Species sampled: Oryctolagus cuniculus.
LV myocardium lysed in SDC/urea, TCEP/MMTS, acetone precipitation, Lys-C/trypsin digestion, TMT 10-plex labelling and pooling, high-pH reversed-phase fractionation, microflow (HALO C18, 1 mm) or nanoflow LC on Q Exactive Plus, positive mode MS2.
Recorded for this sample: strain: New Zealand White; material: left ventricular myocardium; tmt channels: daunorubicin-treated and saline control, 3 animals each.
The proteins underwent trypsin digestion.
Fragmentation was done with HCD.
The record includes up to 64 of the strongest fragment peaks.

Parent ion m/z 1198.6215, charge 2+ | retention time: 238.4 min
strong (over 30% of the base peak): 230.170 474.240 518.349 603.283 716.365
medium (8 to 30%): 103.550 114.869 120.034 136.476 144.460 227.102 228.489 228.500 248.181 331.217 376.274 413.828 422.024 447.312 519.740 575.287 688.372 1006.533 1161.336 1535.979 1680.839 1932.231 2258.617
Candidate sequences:
1) (tmt)-EDEIPETISFEMLDAAK(tmt) (90%)
PTMs: a TMT 6/10/11-plex tag on the N-terminus and a TMT 6/10/11-plex tag on K17; Calculated monoisotopic mass: 2395.2234 Da; Intensity explained: 62%; Backbone bonds with an ion: 7 of 16; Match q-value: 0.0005; Precursor neutral mass: 2395.228 Da
Peak assignments: y1 at 376.274; y2 at 447.312; y3 at 518.349; y7 at 1006.533; b2 at 474.240; b3 at 603.283; b4 at 716.365; a1 at 331.217; a3 at 575.287; a4 at 688.372; int(PE) at 227.102; tag ion at 230.170